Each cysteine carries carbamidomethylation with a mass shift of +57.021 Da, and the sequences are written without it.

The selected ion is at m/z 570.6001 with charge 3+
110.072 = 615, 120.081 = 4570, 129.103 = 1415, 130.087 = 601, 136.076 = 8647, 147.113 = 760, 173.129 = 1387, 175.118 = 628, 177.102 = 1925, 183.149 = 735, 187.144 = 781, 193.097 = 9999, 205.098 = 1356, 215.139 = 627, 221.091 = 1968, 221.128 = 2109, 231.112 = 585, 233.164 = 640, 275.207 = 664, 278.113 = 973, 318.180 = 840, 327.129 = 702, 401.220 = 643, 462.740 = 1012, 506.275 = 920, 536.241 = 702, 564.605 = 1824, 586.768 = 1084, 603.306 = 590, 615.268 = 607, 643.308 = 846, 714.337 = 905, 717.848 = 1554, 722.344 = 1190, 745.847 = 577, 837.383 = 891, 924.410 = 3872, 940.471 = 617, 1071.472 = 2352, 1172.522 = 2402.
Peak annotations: 120.08 = immonium F, 129.10 = y1-18, 130.09 = y1-17, 136.08 = immonium Y, 147.11 = y1, 177.10 = internal GF-28, 187.14 = internal IT-28, 193.10 = a2, 205.10 = internal GF, 215.14 = internal IT, 221.09 = b2, 275.21 = y2, 278.11 = b3, 318.18 = internal GFI, 506.28 = y4, 536.24 = y9^2, 586.77 = y10^2, 643.31 = y11^2, 722.34 = y6, 837.38 = y7, 924.41 = y8, 1071.47 = y9, 1172.52 = y10
Peptide call: GYGFITFSDSECAKK, probability 99%
Calculated mass: 1708.7767 Da
Matched intensity: 76%
Cleavages seen: 11 of 14
From protein: RNA-binding protein 39 (Rbm39, Q8VH51)
Measured neutral mass: 1708.778 Da

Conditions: The material is from Mus musculus. Sample conditions: genotype: wild type; material: spleen; extract: integral membrane fraction (carbonate-extracted); time: adult. The digest was prepared with trypsin.